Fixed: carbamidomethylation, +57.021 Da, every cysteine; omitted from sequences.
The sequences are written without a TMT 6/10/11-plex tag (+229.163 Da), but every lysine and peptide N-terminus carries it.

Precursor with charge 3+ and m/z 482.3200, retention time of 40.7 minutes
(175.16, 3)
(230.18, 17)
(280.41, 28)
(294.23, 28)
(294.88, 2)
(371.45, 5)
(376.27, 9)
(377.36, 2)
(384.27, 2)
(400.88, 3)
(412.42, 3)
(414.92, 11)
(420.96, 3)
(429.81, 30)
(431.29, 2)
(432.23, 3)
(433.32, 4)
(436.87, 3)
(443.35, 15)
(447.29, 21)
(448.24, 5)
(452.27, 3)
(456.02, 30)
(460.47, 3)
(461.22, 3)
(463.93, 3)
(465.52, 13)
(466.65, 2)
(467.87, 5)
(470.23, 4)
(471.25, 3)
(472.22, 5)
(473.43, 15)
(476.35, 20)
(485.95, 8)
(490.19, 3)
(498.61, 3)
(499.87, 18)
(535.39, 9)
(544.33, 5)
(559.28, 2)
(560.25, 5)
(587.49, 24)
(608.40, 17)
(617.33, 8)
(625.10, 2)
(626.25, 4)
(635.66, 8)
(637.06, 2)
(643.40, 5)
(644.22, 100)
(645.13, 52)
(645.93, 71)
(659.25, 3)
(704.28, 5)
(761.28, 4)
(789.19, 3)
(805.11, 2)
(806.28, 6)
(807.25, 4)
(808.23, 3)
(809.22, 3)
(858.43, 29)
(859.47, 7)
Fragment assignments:
mz,ion
376.27,y1 +K
447.29,y2 +A
560.25,y3 +I
617.33,y4 +G
858.43,y7 +PGS
429.81,y7(2+)
587.49,b1 +K
294.23,b1(2+)
414.92,b4(2+) +PGS
443.35,b5(2+) +G
499.87,b6(2+) +I
535.39,b7(2+) +A
476.35,precursor-H2O(3+)
377.36,y1 M+1
448.24,y2 M+1
859.47,y7 M+1
Peptide: KPGSGIAK
Reliability: confident
Modified residues: only the fixed ones
Theoretical neutral mass: 1443.9382 Da
Matched intensity: 33%
Backbone bonds with an ion: 5 of 7
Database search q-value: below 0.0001
From protein: Cytosolic iron-sulfur assembly component 3 (Ciao3, Q7TMW6)
Protein's organism: Mus musculus
Precursor neutral mass: 1443.938 Da
Order not fixed by the main ion series: P2-S4

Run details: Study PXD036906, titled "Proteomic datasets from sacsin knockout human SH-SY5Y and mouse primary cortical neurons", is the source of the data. Biological source: Mus musculus. Enzyme: trypsin. Fragmentation method: CID. MS2 resolution: low (0.5 m/z tolerance).